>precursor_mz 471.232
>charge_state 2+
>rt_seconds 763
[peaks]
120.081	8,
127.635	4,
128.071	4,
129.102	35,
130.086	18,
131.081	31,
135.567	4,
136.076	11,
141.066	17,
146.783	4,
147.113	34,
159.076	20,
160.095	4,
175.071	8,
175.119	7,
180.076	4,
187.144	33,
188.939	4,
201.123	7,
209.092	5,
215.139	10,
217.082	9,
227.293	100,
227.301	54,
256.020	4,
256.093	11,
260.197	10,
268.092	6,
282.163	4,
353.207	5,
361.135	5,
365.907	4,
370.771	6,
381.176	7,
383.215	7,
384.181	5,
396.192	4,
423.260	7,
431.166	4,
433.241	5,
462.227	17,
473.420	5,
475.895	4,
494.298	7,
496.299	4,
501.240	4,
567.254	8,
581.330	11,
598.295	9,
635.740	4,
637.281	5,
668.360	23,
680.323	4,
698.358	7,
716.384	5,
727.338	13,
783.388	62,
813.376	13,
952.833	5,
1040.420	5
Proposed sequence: GTDSSAYIK - 99%
Mods: none
Formula: C40H64N10O16
Explained intensity: 43%
Bond coverage: 7 of 8
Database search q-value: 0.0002
Precursor neutral mass: 940.449 Da
Matched peaks: 129.102 = y1-H2O, 130.086 = y1-NH3, 131.081 = a2, 136.076 = immonium Y, 141.066 = b2-H2O, 147.113 = y1, 159.076 = b2, 256.093 = b3-H2O, 260.197 = y2, 282.163 = y5-H2O²⁺, 361.135 = b4, 423.260 = y3, 462.227 = precursor-H2O²⁺, 494.298 = y4, 581.330 = y5, 668.360 = y6, 783.388 = y7

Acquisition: The biological source of the sample is Homo sapiens. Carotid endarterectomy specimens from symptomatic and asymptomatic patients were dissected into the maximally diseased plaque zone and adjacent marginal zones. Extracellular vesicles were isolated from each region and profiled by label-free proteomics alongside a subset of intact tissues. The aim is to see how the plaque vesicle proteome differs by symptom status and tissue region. For digestion, trypsin was used. Fragmentation by HCD; spectra measured on Orbitrap Exploris 480.